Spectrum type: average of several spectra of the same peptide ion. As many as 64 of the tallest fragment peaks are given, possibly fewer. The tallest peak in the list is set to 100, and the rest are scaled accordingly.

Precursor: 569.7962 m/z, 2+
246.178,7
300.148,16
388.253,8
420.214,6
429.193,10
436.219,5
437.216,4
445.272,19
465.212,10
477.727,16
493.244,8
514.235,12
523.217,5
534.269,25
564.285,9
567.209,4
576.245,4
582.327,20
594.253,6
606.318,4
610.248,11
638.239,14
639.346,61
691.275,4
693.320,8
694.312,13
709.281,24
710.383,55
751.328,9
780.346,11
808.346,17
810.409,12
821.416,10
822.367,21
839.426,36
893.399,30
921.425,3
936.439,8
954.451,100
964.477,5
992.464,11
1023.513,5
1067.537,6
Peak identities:
m/z 246.18: y2+
m/z 300.15: b3+
m/z 388.25: y4+
m/z 420.21: y9++
m/z 429.19: b4+
m/z 445.27: y5+
m/z 477.73: y10++
m/z 534.27: y11++
m/z 582.33: y6+
m/z 639.35: y7+
m/z 694.31: b7+
m/z 710.38: y8+
m/z 751.33: b8+
m/z 821.42: y9-H2O+
m/z 822.37: b9+
m/z 839.43: y9+
m/z 893.40: b10+
m/z 936.44: y10-H2O+
m/z 954.45: y10+
m/z 964.48: a11+
m/z 992.46: b11+
m/z 1067.54: y11+
Sequence: ALDEAGHGAAVK
Confidence: 0.99
Mods: none
Molecular formula: C48H79N15O17
Calculated monoisotopic mass: 1137.5778 Da
Bond coverage: 11 of 11

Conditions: The sample analysed here came from Zea mays. Ions fragmented via CID.